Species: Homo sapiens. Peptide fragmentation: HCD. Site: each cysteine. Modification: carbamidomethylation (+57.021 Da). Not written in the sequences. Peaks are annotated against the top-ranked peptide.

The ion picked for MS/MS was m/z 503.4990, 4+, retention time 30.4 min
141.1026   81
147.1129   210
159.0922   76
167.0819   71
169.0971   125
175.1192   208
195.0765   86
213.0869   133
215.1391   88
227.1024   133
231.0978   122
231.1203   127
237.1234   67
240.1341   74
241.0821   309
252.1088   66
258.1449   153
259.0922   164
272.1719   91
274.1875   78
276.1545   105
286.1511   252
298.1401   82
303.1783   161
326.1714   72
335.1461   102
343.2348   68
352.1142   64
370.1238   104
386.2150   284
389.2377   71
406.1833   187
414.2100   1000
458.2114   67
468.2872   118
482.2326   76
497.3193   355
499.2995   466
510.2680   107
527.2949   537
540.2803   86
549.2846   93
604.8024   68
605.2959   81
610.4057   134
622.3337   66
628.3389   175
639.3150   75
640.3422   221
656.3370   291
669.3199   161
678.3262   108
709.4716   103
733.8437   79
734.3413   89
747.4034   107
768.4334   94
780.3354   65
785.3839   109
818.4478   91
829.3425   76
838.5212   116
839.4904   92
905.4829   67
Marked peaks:
- y1 +K, 147.1129
- y2 +E, 276.1545
- y3 +L, 389.2377
- y5 +HN, 640.3422
- y6 +K, 768.4334
- y9++ +EEA, 549.2846
- y11++ +EE, 678.3262
- b2 +RE, 286.1511
- b3 +Q, 414.2100
- b4 +L, 527.2949
- b5 +E, 656.3370
- b6 +E, 785.3839
- y2-H2O, 258.1449
- y5-H2O, 622.3337
- y9-H2O++, 540.2803
- y10-H2O++, 604.8024
- y10-NH3++, 605.2959
- y11-H2O++, 669.3199
- y12-H2O++, 733.8437
- y12-NH3++, 734.3413
- b4-NH3, 510.2680
- b5-NH3, 639.3150
- a3, 386.2150
- a4, 499.2995
- a5, 628.3389
- internal EE-CO, 231.0978
- internal EE-H2O, 241.0821
- internal HN, 252.1088
- internal EE, 259.0922
Ranked matches:
- REQLEEEEEAKHNLEK (99%)
Modifications: none
Calculated mass: 2009.9654 Da
Mass error: +0.7 ppm
Share of listed intensity explained: 60%
Bond coverage: 11 of 15
Protein match: Myosin-9 (MYH9, P35579)
Residues: 1342-1357
Organism: Homo sapiens
Observed mass: 2009.967 Da
Order not fixed by the main ion series: R1-E2, E8-A10, H12-N13